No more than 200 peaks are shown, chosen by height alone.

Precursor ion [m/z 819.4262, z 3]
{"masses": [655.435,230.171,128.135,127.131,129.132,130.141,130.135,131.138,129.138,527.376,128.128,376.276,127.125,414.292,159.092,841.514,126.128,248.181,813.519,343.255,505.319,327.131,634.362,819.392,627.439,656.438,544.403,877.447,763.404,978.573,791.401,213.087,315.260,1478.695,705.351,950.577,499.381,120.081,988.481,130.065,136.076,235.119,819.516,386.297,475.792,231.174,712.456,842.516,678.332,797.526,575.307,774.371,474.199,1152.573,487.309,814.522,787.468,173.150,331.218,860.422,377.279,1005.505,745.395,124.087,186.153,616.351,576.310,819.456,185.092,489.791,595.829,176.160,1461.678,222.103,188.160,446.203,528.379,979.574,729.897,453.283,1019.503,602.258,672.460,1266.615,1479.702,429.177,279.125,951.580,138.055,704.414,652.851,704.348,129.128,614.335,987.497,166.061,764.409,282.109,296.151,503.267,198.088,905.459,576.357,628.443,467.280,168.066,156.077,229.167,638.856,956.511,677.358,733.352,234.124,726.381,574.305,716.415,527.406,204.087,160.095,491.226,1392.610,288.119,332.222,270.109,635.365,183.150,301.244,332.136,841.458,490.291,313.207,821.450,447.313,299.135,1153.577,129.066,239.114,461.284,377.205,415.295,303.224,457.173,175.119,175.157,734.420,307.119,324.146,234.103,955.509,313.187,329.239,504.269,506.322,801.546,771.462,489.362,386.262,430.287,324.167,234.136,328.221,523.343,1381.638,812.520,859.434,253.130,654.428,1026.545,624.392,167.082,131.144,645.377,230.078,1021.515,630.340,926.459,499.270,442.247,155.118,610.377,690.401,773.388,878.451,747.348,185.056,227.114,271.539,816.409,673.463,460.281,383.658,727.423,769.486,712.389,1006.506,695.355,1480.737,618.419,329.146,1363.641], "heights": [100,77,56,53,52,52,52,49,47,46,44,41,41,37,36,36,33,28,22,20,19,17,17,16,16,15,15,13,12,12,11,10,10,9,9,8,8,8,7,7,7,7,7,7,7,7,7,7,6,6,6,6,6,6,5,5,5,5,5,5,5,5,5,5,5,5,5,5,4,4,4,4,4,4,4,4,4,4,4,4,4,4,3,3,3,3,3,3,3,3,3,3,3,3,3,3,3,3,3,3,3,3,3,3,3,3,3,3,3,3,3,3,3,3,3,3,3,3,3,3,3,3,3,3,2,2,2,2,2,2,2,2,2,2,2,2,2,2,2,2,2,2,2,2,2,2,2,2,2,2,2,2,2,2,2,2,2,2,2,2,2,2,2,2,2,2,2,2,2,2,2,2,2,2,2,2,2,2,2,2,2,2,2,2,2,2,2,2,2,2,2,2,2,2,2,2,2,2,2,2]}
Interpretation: [+229.1629]-LALQWHPDNFQNEEEK[+229.1629] - 99%
Explained intensity: 75%; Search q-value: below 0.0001; From protein: DnaJ homolog subfamily C member 3 (Dnajc3, Q91YW3); Precursor neutral mass: 2455.257 Da
Interpreted peaks:
m/z 120.081: imm. F
m/z 126.128: tag reporter
m/z 127.125: tag reporter
m/z 127.131: tag reporter
m/z 128.128: tag reporter
m/z 128.135: tag reporter
m/z 129.128: tag reporter
m/z 129.132: tag reporter
m/z 129.138: tag reporter
m/z 130.135: tag reporter
m/z 130.141: tag reporter
m/z 131.138: tag reporter
m/z 131.144: tag reporter
m/z 159.092: imm. W
m/z 160.095: imm. W isotope
m/z 185.092: internal-PD-CO
m/z 213.087: internal-PD
m/z 230.078: internal-DN
m/z 230.171: intact tag
m/z 231.174: intact tag isotope
m/z 235.119: internal-HP
m/z 296.151: internal-WH-CO
m/z 313.187: internal-ALQ
m/z 315.260: a(1)
m/z 324.146: internal-WH
m/z 327.131: internal-PDN
m/z 343.255: b(1)
m/z 376.276: y(1)
m/z 377.279: y(1) isotope
m/z 386.297: a(2)
m/z 414.292: b(2)
m/z 415.295: b(2) isotope
m/z 474.199: internal-PDNF
m/z 487.309: y(2)-H2O
m/z 489.791: b(6)++
m/z 490.291: b(6)++ isotope
m/z 499.270: internal-ALQW
m/z 499.381: a(3)
m/z 505.319: y(2)
m/z 506.322: y(2) isotope
m/z 527.376: b(3)
m/z 528.379: b(3) isotope
m/z 595.829: b(8)++
m/z 602.258: internal-PDNFQ
m/z 616.351: y(3)-H2O
m/z 627.439: a(4)
m/z 628.443: a(4) isotope
m/z 634.362: y(3)
m/z 635.365: y(3) isotope
m/z 652.851: b(9)++
m/z 655.435: b(4)
m/z 656.438: b(4) isotope
m/z 726.381: b(10)++
m/z 745.395: y(4)-H2O
m/z 763.404: y(4)
m/z 764.409: y(4) isotope
m/z 813.519: a(5)
m/z 814.522: a(5) isotope
m/z 841.514: b(5)
m/z 842.516: b(5) isotope
m/z 859.434: y(5)-H2O
m/z 860.422: y(5)-NH3
m/z 877.447: y(5)
m/z 878.451: y(5) isotope
m/z 950.577: a(6)
m/z 951.580: a(6) isotope
m/z 978.573: b(6)
m/z 979.574: b(6) isotope
m/z 987.497: y(6)-H2O
m/z 988.481: y(6)-NH3
m/z 1005.505: y(6)
m/z 1006.506: y(6) isotope
m/z 1152.573: y(7)
m/z 1153.577: y(7) isotope
m/z 1266.615: y(8)
m/z 1363.641: y(9)-H2O
m/z 1381.638: y(9)
m/z 1461.678: y(10)-NH3
m/z 1478.695: y(10)
m/z 1479.702: y(10) isotope

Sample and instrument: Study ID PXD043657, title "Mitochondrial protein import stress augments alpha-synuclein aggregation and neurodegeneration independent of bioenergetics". Source species: Mus musculus. Proteins were cut into peptides with trypsin. The mass spectrometer used for acquisition was Orbitrap Fusion Lumos.